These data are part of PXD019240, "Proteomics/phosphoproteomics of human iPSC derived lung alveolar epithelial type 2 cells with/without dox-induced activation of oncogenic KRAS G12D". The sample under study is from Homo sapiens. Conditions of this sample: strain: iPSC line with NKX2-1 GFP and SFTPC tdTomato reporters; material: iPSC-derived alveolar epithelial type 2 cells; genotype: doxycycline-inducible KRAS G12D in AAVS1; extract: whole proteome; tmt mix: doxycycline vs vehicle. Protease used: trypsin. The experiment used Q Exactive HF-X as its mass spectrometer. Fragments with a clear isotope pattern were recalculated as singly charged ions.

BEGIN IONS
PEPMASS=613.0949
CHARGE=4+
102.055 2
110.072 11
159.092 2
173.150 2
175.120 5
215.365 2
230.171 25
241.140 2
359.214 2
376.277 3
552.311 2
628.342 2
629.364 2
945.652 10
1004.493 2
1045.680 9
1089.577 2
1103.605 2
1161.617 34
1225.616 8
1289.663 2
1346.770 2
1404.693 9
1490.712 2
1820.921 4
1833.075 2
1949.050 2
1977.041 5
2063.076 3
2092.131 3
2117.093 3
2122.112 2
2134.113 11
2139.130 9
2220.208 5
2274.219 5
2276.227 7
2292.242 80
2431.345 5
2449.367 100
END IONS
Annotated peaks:
y1 +K(+229.16): 376.277
y5: 1045.680
y8 +GED: 1346.770
y10 +K(+229.16)E: 1833.075
b1 +(+229.16)-E: 359.214
b5: 1103.605
b7 +GE: 1289.663
b8 +D: 1404.693
b11 +K(+229.16)SQ: 1977.041
a11: 1949.050
precursor: 2449.367
Imm-E: 102.055
tag ion: 230.171
Shortlist:
* (+229.16)-EEEK(+229.16)EGEDK(+229.16)SQPK(+229.16): strong
Formula: C94[13C]16H181N21[15N]4O36; Theoretical neutral mass: 2448.3519 Da; Precursor mass error: -0.6 ppm; Backbone bonds with an ion: 7 of 12; Neutral mass: 2448.350 Da; Order not shown by the fragments: K4-E5, G6-E7, K9-Q11